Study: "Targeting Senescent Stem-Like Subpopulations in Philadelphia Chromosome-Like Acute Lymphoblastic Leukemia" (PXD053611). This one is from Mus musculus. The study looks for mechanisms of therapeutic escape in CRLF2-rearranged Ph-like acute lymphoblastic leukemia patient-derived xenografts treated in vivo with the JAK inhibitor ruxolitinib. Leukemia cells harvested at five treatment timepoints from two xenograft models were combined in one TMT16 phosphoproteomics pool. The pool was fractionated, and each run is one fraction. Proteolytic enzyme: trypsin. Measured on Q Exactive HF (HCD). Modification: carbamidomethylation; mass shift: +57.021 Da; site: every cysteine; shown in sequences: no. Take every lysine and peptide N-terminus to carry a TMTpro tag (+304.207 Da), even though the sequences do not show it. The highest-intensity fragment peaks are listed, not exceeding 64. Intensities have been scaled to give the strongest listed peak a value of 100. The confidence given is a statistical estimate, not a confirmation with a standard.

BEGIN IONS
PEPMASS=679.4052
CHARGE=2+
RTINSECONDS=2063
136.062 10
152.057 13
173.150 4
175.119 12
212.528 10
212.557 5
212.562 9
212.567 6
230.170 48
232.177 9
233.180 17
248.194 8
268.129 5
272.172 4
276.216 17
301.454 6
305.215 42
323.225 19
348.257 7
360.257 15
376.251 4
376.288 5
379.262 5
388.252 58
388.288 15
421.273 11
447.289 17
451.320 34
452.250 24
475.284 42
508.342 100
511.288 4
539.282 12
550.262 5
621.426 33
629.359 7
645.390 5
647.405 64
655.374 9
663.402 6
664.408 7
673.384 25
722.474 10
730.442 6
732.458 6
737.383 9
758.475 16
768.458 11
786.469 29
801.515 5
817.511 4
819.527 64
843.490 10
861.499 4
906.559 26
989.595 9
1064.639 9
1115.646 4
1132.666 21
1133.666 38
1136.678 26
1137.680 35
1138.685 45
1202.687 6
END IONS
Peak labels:
y1	451.320
y2	508.342
y3	621.426
y4	722.474
y5	819.527
y6	906.559
b1	452.250
b2	539.282
b4	737.383
y5-H2O	801.515
b2-CH4SO	475.284
b4-CH4SO	673.384
b5-CH4SO	786.469
b6-CH4SO	843.490
a2	511.288
precursor-CH4SO²⁺	647.405
whole tag	305.215
ID: M(+15.99)SPTIGK
Confidence: 99%
Could also be: nothing close
Mods: oxidation on M1 | Calculated mass: 1356.7932 Da | Precursor error: +1.9 ppm | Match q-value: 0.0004 | Measured neutral mass: 1356.796 Da